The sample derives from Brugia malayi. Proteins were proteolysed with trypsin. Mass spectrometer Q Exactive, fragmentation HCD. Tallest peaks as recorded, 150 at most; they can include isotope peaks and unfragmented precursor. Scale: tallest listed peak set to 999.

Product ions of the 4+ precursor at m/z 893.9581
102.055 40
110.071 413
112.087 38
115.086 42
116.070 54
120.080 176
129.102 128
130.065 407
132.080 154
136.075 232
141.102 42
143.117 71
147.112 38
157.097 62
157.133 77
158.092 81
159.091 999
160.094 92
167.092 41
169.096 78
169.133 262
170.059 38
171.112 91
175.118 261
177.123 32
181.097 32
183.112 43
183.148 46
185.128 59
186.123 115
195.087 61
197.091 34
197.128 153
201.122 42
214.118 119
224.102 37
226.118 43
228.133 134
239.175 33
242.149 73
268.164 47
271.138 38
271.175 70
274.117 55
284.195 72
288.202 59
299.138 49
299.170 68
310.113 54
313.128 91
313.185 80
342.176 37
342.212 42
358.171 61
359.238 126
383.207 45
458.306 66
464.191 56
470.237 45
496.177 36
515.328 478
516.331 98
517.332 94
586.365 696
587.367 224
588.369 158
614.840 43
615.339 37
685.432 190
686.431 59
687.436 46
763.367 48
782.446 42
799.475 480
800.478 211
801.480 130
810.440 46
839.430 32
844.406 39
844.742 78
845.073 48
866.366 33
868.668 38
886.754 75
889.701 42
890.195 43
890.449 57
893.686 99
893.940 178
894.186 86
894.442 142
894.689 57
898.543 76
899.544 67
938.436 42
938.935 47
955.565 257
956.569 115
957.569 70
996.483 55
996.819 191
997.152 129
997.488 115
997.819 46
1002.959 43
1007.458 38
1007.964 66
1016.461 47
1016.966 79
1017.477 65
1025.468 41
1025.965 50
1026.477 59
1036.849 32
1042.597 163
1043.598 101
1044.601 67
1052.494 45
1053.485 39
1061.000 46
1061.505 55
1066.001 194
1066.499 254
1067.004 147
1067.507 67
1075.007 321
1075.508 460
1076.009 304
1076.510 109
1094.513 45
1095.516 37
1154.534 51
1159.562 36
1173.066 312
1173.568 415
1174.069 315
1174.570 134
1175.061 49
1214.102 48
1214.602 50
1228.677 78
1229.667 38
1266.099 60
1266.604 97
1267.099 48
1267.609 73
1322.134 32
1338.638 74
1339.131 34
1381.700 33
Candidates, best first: {"LGIAATSC[Carbamidomethyl]HGWIIGEHGDSSVPVWSGVNVAGVALR": 0.99}
Molecular formula: C158H246N46O47S
Monoisotopic mass: 3571.7994 Da
Intensity explained: 74%
Bond coverage: 18 of 34
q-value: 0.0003
Protein's organism: Brugia malayi
Measured neutral mass: 3571.803 Da
Order taken from the database: L1-G2, A4-W11, I12-D18, P22-V23
Fragment matches: 102.055 (Imm-E), 110.071 (Imm-H), 112.087 (Imm-R-NH3), 129.102 (GV-CO internal), 143.117 (a2), 157.097 (GV internal), 157.133 (IA-CO internal), 158.092 (y1-NH3), 159.091 (Imm-W), 160.094 (Imm-W iso1), 167.092 (HG-CO internal), 169.133 (VP-CO internal), 171.112 (b2), 175.118 (y1), 185.128 (IA internal), 186.123 (VN-CO internal), 195.087 (HG internal), 197.128 (VP internal), 214.118 (VN internal), 228.133 (VAG internal), 242.149 (GIA internal), 271.138 (GVN internal), 271.175 (y2-NH3), 274.117 (WS internal), 284.195 (b3), 288.202 (y2), 299.170 (AGVA internal), 310.113 (HGD internal), 313.185 (VNV internal), 342.176 (NVAG internal), 342.212 (y3-NH3), 358.171 (SGVN internal), 359.238 (y3), 383.207 (PVW internal), 458.306 (y4), 470.237 (PVWS internal), 515.328 (y5), 516.331 (y5 iso1), 586.365 (y6), 587.367 (y6 iso1), 588.369 (y6 iso2), 614.840 (y12^2), 615.339 (y12^2 iso1), 685.432 (y7), 686.431 (y7 iso1), 687.436 (y7 iso2), 782.446 (y8-NH3), 799.475 (y8), 800.478 (y8 iso1), 801.480 (y8 iso2), 844.406 (b24^3), 844.742 (b24^3 iso1), 845.073 (b24^3 iso2), 889.701 (precursor-NH3^4), 898.543 (y9), 899.544 (y9 iso1), 938.436 (b18^2), 938.935 (b18^2 iso1), 955.565 (y10), 956.569 (y10 iso1), 957.569 (y10 iso2), 996.483 (b29^3), 1016.461 (b20-H2O^2), 1016.966 (b20-H2O^2 iso1), 1017.477 (b20-H2O^2 iso2), 1025.468 (b20^2), 1025.965 (b20^2 iso1), 1042.597 (y11), 1043.598 (y11 iso1), 1044.601 (y11 iso2), 1066.001 (b21-H2O^2), 1066.499 (b21-H2O^2 iso1), 1067.004 (b21-H2O^2 iso2), 1067.507 (b21-H2O^2 iso3), 1075.007 (b21^2), 1075.508 (b21^2 iso1), 1076.009 (b21^2 iso2), 1076.510 (b21^2 iso3), 1154.534 (b11), 1173.066 (b23^2), 1173.568 (b23^2 iso1), 1174.069 (b23^2 iso2), 1174.570 (b23^2 iso3), 1228.677 (y12), 1266.099 (b24^2), 1266.604 (b24^2 iso1), 1267.099 (b24^2 iso2), 1267.609 (b24^2 iso3)